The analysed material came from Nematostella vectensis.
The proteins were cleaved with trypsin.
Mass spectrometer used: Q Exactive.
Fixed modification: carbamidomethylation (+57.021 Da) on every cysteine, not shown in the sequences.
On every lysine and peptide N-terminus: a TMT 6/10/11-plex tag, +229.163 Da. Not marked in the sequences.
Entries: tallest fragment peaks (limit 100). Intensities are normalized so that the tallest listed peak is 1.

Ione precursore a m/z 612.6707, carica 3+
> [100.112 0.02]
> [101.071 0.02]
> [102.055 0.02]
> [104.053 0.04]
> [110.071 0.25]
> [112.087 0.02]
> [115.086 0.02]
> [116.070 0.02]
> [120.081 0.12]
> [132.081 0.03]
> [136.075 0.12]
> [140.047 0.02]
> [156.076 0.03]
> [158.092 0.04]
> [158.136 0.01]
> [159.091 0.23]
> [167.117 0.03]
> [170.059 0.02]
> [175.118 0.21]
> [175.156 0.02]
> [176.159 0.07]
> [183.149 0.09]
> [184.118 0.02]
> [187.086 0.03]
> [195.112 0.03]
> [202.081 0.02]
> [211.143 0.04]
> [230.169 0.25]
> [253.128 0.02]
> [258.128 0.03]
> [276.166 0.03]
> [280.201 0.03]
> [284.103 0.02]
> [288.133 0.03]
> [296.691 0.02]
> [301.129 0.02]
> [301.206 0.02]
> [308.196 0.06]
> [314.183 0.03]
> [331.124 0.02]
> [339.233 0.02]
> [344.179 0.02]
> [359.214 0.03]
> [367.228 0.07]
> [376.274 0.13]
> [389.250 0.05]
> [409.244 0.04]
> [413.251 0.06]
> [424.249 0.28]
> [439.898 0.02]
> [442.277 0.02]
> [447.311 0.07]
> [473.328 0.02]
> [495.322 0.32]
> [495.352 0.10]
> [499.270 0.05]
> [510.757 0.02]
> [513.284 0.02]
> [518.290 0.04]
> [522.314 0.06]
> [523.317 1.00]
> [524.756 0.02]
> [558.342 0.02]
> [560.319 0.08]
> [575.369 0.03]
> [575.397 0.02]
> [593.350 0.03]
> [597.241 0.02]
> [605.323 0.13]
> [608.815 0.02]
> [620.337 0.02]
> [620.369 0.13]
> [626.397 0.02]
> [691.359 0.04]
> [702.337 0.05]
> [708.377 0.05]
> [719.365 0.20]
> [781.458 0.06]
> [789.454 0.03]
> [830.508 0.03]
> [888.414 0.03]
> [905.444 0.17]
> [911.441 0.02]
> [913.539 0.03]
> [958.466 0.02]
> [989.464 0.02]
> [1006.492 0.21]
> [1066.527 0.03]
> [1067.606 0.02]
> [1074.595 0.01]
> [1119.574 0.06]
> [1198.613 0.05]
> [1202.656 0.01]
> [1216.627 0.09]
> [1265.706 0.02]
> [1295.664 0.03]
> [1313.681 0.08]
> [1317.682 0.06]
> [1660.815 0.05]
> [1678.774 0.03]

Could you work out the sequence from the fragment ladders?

Taking the precursor at m/z 612.6707 with its charge of 3+, we get a neutral mass of 1834.990 Da.

y series, C-terminal residue first, counted from water plus a proton (19.018):
y1 175.118: +156.100 = R
y2 276.166: +101.048 = T
y3 389.250: +113.084 = L/I
y4 518.290: +129.040 = E
y5 605.323: +87.033 = S
y6 719.365: +114.042 = N
y7 905.444: +186.079 = W
y8 1006.492: +101.048 = T
y9 1119.574: +113.082 = L/I
y10 1216.627: +97.053 = P
y11 1313.681: +97.054 = P
From the last y ion to the whole peptide (MH+): 522.32 = a mass that would fit H + R, after taking off the terminal +229.16

From the N-terminus, the b series, with one proton (1.007) as its origin:
b1 367.228: +366.221 = H with the terminal +229.16
b2 424.249: +57.021 = G
b3 523.317: +99.068 = V
b4 620.369: +97.052 = P
b6 830.508: +210.139 = a mass that would fit L/I + P

Matched to HGVPPLTWNSELTR, 1834.989 Da calc. Note that the steps do not separate L from I.

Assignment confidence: firm, 99%
Annotation: {"imm(E)": 102.055, "imm(H)": 110.071, "imm(R-NH3)": 112.087, "y1-NH3": 158.092, "imm(W)": 159.091, "int PP-CO": 167.117, "y1": 175.118, "int PL-CO": 183.149, "b1++": 184.118, "int PP": 195.112, "int NS": 202.081, "int PL": 211.143, "intact tag": 230.169, "y2": 276.166, "int TW": 288.133, "int WN": 301.129, "int PPL": 308.196, "int NSE": 331.124, "a1": 339.233, "int ELT": 344.179, "b5++": 359.214, "b1": 367.228, "y3": 389.250, "int PPLT": 409.244, "b2": 424.249, "a3": 495.322, "y4": 518.290, "b3": 523.317, "y5": 605.323, "y10++": 608.815, "b4": 620.369, "y6-NH3": 702.337, "y6": 719.365, "b6": 830.508, "y7-NH3": 888.414, "y7": 905.444, "b7-H2O": 913.539, "y8-NH3": 989.464, "y8": 1006.492, "y9": 1119.574, "y10-H2O": 1198.613, "y10": 1216.627, "y11-H2O": 1295.664, "y11": 1313.681}